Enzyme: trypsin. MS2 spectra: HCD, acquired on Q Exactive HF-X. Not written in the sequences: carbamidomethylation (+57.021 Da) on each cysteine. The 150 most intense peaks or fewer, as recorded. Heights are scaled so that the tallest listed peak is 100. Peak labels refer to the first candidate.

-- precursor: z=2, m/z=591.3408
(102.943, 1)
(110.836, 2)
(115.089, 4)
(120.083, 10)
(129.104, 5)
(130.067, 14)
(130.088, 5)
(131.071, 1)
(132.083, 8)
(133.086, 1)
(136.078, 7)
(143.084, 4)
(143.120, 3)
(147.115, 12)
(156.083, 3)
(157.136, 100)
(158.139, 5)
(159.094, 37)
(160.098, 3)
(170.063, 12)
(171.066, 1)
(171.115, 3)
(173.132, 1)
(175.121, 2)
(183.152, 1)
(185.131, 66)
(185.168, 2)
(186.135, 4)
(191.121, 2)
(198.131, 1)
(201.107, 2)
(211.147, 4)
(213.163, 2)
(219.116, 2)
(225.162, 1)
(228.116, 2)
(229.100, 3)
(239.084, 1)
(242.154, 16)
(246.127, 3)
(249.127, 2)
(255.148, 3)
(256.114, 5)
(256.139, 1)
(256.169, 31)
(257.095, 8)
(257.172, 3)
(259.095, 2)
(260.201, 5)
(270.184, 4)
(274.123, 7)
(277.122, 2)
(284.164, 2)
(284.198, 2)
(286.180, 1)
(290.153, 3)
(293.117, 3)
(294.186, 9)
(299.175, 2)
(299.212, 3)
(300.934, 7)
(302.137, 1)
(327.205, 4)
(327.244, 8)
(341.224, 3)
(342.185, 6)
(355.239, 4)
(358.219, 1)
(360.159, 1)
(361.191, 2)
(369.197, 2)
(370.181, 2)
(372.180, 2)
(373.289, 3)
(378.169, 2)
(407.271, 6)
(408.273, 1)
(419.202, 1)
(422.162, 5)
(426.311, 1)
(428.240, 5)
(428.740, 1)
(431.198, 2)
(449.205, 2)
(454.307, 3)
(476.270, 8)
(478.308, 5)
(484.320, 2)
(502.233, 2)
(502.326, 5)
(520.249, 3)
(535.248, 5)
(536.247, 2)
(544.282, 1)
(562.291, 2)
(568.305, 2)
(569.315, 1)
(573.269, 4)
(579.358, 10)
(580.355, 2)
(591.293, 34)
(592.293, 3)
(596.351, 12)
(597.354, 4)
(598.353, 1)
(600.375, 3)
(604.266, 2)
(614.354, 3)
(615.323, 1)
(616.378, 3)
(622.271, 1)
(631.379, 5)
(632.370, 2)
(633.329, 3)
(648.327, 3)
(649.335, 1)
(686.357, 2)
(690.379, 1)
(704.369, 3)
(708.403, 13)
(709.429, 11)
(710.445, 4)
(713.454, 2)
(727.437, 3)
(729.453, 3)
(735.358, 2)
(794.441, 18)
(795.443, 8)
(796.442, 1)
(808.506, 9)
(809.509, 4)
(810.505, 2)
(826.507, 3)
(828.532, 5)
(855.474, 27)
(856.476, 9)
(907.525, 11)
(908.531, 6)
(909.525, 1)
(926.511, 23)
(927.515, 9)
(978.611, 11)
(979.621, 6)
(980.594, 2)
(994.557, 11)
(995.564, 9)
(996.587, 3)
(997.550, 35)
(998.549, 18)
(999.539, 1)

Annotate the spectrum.
y1 147.115
y2 294.186
y3 407.271
y4 478.308
y5 579.358
y6 708.403
y7 855.474
y7(2+) 428.240
y8 926.511
y9 997.550
b2 185.131
b3 256.169
b4 327.205
b7 704.369
y1-H2O 129.104
y1-NH3 130.088
b7-H2O 686.357
a2 157.136
a4 299.212
int(AA-CO) 115.089
int(AA) 143.084
int(AF-CO) 191.121
int(AF) 219.116
int(FE-CO) 249.127
int(FE) 277.122
int(TAL) 286.180
int(AAF) 290.153
int(ETA) 302.137
int(FET-H2O) 360.159
int(FET) 378.169
Imm-F 120.083
a2+i 158.139
b2+i 186.135
b3+i 257.172
y3+i 408.273
y7(2+)+i 428.740
y7+i 856.476
y8+i 927.515
y9+i 998.549

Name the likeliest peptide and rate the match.
- ALAAFETALFK: high
Probably co-isolated: WSIYEELIK, 2+, precursor 590.83. Ions: y2 260.201, b2 274.123, y3 373.289, y5 631.379, y6 794.441, y7 907.525, y8 994.557